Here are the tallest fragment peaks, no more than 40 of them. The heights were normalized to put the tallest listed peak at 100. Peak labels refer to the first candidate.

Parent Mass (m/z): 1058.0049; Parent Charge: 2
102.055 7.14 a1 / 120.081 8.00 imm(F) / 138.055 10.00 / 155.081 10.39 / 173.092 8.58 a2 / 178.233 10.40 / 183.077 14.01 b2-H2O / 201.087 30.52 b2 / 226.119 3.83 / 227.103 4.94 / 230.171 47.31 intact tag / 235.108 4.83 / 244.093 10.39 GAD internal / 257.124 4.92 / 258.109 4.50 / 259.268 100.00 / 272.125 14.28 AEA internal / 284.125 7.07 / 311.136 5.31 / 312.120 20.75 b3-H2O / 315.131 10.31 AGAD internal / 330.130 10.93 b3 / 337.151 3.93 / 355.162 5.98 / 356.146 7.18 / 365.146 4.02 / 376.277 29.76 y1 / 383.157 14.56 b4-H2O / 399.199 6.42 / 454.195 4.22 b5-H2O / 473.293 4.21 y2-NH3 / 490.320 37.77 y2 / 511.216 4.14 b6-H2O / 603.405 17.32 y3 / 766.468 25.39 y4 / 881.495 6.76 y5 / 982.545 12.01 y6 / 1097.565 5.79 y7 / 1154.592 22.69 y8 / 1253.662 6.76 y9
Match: EAEAAGADFVGDTDYINK(+229.16) (0.99)
Modified residues: a TMT 6/10/11-plex tag on K18
Intensity explained: 66%
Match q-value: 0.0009
Protein match: Large ribosomal subunit protein uL1 (rplA, Q06797)
Protein positions: 86-103
Species: Bacillus subtilis
Measured neutral mass: 2113.995 Da
Residues whose order the peaks leave open: E1-A2, A4-F9

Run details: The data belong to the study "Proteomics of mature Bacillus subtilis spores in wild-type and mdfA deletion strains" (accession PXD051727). Species: Bacillus subtilis PY79. Spores lysed in 8 M urea, reduced with TCEP, alkylated with chloroacetamide, digested with LysC and trypsin, C18 desalted, TMT10plex labelled, high-pH reversed-phase fractionated into 8 fractions; nano-UPLC C18 with Orbitrap Fusion Lumos HCD data-dependent acquisition. Experimental condition: strain: PY79; material: mature spores; extract: high pH reversed-phase peptide fraction; fraction: 1. The digesting enzyme was trypsin.